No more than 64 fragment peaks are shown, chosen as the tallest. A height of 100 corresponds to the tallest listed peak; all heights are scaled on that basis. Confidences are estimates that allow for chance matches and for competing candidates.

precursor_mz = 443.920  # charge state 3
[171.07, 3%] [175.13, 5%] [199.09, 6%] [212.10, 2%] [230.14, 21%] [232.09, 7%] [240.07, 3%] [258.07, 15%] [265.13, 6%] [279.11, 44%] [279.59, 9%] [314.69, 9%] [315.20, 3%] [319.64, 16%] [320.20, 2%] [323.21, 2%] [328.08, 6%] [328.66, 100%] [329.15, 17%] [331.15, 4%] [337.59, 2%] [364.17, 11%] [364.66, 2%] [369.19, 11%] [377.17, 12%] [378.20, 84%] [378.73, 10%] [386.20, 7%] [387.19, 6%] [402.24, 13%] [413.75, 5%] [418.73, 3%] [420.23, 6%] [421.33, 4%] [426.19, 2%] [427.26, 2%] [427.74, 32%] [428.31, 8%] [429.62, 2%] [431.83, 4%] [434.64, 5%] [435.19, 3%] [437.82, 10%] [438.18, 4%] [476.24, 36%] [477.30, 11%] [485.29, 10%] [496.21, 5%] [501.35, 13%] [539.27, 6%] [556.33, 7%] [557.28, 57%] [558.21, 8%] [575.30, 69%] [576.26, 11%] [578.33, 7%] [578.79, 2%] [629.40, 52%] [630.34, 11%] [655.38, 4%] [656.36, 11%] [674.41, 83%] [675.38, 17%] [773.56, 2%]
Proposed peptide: [TMTpro]-DHVVVVSDR, 0.99
Elemental formula: C51[13C]7H97N15[15N]2O18 | Monoisotopic mass: 1328.7373 Da | Share of listed intensity explained: 63% | Residues the ladder does not order: S7-D8
What each peak is:
y(1)	175.13
b(2) 2+	279.11
b(3) 2+	328.66
b(4)-H2O 2+	369.19
y(3)	377.17
b(4) 2+	378.20
b(1)	420.23
b(5) 2+	427.74
y(4)	476.24
b(2)-H2O	539.27
b(2)	557.28
b(2) isotope	558.21
y(5)	575.30
y(5) isotope	576.26
b(8) 2+	578.33
b(3)	656.36
y(6)	674.41
y(6) isotope	675.38
y(7)	773.56

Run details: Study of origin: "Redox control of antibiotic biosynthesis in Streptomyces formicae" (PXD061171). Sample species: Streptomyces formicae. Experimental condition: material: whole-cell biomass; medium: SFM agar; time: 5 days growth. The peptides come from proteins digested with trypsin. Run on Orbitrap Eclipse, fragmented with CID. Fragment tolerance: 0.5 m/z.